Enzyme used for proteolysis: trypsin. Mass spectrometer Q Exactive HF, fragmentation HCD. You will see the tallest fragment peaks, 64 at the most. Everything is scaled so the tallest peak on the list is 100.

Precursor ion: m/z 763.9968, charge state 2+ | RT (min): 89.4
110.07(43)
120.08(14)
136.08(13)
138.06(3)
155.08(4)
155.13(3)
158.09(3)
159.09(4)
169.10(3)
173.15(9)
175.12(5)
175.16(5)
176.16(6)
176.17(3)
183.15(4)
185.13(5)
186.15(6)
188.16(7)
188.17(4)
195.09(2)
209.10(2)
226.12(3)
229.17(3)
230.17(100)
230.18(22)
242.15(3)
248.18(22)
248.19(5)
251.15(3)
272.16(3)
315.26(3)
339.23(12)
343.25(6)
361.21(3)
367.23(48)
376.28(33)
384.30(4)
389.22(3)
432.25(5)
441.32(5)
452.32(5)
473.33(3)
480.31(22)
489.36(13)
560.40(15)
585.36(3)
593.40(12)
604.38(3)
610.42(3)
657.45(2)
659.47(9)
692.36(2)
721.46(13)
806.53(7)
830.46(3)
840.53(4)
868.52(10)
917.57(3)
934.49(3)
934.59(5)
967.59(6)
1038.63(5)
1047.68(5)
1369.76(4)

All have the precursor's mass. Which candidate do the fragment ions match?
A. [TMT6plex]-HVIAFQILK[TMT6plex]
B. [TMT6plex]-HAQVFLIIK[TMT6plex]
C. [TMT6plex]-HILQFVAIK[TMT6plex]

The answer is C, [TMT6plex]-HILQFVAIK[TMT6plex].

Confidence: almost certain
Ions assigned: 376.28: y1 | 489.36: y2 | 560.40: y3 | 659.47: y4 | 806.53: y5 | 934.59: y6 | 1047.68: y7 | 367.23: b1 | 480.31: b2 | 593.40: b3 | 721.46: b4 | 868.52: b5 | 967.59: b6 | 1038.63: b7 | 917.57: y6-17 | 339.23: a1 | 452.32: a2 | 840.53: a5 | 185.13: int. AI | 242.15: int. LQ | 389.22: int. LQF | 110.07: imm H | 120.08: imm F | 230.17: tag ion